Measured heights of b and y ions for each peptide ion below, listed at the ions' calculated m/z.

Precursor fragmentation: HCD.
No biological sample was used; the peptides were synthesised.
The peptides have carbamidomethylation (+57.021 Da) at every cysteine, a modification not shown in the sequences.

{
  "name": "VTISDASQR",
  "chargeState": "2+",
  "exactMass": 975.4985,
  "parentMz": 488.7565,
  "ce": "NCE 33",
  "masses": [663.306, 776.390, 461.247, 201.123, 576.274, 175.119, 877.437, 390.210],
  "heights": [10000, 7046, 3845, 3384, 3018, 3008, 2947, 740],
  "assignment": ["y6", "y7", "y4", "b2", "y5", "y1", "y8", "y3"]
}

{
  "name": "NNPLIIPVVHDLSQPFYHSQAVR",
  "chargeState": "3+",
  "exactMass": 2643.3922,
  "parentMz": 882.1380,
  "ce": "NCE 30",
  "masses": [990.508, 1104.558, 1047.050, 1208.660, 229.093, 1103.592, 439.230, 842.913, 326.146, 552.314, 892.447, 697.374, 552.783, 1319.649, 1547.760, 560.315, 1160.134, 175.119, 1432.733, 860.437, 1232.617, 1684.819, 665.398, 1007.506, 345.224, 941.982, 716.870, 1980.009, 349.191, 473.283, 274.187],
  "heights": [10000, 3694, 3467, 2024, 1986, 1644, 1466, 1394, 1193, 1057, 978, 767, 720, 703, 548, 523, 506, 496, 485, 426, 424, 349, 274, 228, 212, 179, 177, 136, 80, 77, 61],
  "assignment": ["y17^2", "y9", "y18^2", "y21^2", "b2", "y19^2", "b4", "y14^2", "b3", "b5", "y15^2", "y6", "y9^2", "y11", "y13", "y5", "y20^2", "y1", "y12", "y7", "y10", "y14", "b6", "y8", "y3", "y16^2", "y12^2", "y17", "y6^2", "y4", "y2"]
}

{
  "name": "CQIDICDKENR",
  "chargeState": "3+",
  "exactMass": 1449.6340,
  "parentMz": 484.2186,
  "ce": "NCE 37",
  "masses": [821.357, 546.299, 411.182, 661.326, 289.162, 418.204, 525.238, 467.724, 289.096, 175.119, 1049.468, 934.441, 402.181, 517.208, 581.780, 273.653, 331.167, 1033.444],
  "heights": [10000, 7651, 7573, 6880, 5786, 4851, 4666, 4097, 3718, 3079, 2356, 1727, 1567, 1244, 922, 537, 483, 121],
  "assignment": ["y6", "y4", "y6^2", "y5", "y2", "y3", "y8^2", "y7^2", "b2", "y1", "y8", "y7", "b3", "b4", "y9^2", "y4^2", "y5^2", "b8"]
}

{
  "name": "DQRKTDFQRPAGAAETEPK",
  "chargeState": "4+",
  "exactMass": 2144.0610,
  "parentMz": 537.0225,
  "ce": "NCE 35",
  "masses": [244.166, 147.113, 701.360, 372.685, 771.892, 836.414, 736.374, 474.256, 674.336, 528.289, 700.855, 373.190, 603.298, 557.945, 187.108, 315.172, 627.826, 758.873, 514.931, 744.363, 629.337, 244.093, 636.826, 634.666, 886.937, 677.352, 491.252, 591.627, 467.909, 588.299, 563.796, 467.573, 400.194],
  "heights": [10000, 5864, 2969, 2338, 2152, 2145, 2051, 1583, 1581, 1562, 1433, 1125, 1075, 1055, 1034, 1008, 997, 782, 731, 718, 699, 693, 685, 662, 654, 617, 614, 365, 362, 360, 278, 262, 246],
  "assignment": ["y2", "y1", "y13^2", "b6^2", "b14^2", "b15^2", "b13^2", "y4", "y6", "b4", "b12^2", "y7^2", "y5", "b15^3", "y3^2", "b5^2", "y12^2", "y14^2", "b14^3", "b6", "b5", "b2", "b10^2", "y17^3", "b16^2", "y18^3", "b13^3", "b16^3", "y13^3", "b9^2", "y11^2", "b12^3", "b3"]
}

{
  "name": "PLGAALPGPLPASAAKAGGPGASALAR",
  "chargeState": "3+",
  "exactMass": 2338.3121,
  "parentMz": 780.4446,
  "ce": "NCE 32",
  "masses": [860.479, 620.377, 984.588, 774.451, 678.373, 410.240, 211.144, 175.119, 1355.739, 523.324, 909.005, 1036.584, 339.203, 268.166, 927.501, 856.464, 742.421, 645.368, 783.442, 677.398, 528.301, 400.225],
  "heights": [10000, 9395, 6724, 5889, 5649, 4133, 3726, 3535, 3367, 2993, 2612, 2422, 2371, 2236, 1217, 907, 841, 728, 704, 667, 550, 505],
  "assignment": ["y20^2", "b7", "b11", "b9", "y16^2", "b5", "b2", "y1", "y16", "b6", "y21^2", "y24^2", "b4", "b3", "y11", "y10", "y8", "y7", "y18^2", "b8", "y12^2", "y9^2"]
}

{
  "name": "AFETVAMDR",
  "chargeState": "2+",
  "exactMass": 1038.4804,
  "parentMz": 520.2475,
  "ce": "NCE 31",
  "masses": [821.382, 692.340, 492.223, 219.113, 591.292, 175.119, 421.186, 348.155, 290.146, 449.203, 968.451, 296.150, 548.271, 484.729],
  "heights": [10000, 7998, 7661, 4949, 4175, 2029, 1821, 806, 651, 541, 295, 147, 122, 101],
  "assignment": ["y7", "y6", "y4", "b2", "y5", "y1", "y3", "b3", "y2", "b4", "y8", "y5^2", "b5", "y8^2"]
}

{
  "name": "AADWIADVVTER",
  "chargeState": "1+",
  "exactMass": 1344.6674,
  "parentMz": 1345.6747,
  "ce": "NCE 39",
  "masses": [603.346, 175.119, 444.188, 258.108, 557.272, 304.162, 504.278, 405.209, 628.309, 718.373, 743.336, 789.410, 902.494, 842.404, 1088.573],
  "heights": [10000, 7671, 6543, 4844, 2494, 1357, 1288, 1123, 955, 757, 712, 505, 384, 289, 282],
  "assignment": ["y5", "y1", "b4", "b3", "b5", "y2", "y4", "y3", "b6", "y6", "b7", "y7", "y8", "b8", "y9"]
}

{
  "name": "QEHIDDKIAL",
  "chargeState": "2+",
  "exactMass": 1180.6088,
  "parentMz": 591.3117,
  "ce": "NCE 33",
  "masses": [203.139, 132.102, 738.305, 395.167, 866.400, 462.761, 490.246, 924.515, 674.372, 979.484, 508.251, 433.704, 258.108],
  "heights": [10000, 6406, 6113, 4580, 4246, 3745, 2971, 2700, 2102, 1549, 1398, 1321, 976],
  "assignment": ["y2", "y1", "b6", "b3", "b7", "y8^2", "b8^2", "y8", "y6", "b8", "b4", "b7^2", "b2"]
}